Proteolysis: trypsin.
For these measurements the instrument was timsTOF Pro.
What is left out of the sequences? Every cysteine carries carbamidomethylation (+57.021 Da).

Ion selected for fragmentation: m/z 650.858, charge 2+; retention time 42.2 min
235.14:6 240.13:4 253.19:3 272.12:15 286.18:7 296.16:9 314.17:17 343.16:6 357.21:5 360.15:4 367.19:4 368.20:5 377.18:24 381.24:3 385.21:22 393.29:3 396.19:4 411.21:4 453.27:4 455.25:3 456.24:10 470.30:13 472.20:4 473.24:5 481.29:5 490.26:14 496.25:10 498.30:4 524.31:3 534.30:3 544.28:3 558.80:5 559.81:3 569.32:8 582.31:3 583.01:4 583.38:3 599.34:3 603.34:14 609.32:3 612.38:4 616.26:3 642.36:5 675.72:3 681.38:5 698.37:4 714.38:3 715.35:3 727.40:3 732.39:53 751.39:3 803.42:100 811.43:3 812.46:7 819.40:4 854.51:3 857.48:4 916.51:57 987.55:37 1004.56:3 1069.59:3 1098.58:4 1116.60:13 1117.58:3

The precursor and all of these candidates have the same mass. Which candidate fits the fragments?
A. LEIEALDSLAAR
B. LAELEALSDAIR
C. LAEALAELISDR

LAEALAELISDR (C). Ion types: b and y; matched: 0 for A, 4 for B and 14 for C.

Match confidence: very strong
Interpreted peaks: 803.42 = y7, 916.51 = y8, 732.39 = y6, 987.55 = y9, 377.18 = y3, 385.21 = b4, 314.17 = b3, 272.12 = internal AEA, 603.34 = y5, 490.26 = y4, 470.30 = a5, 1116.60 = y10, 296.16 = b3-H2O, 569.32 = b6, 286.18 = a3, 558.80 = y10 2+, 473.24 = y4-NH3, 1098.58 = y10-H2O, 360.15 = y3-NH3, 367.19 = b4-H2O, 498.30 = b5, 698.37 = b7, 714.38 = y6-H2O, 715.35 = y6-NH3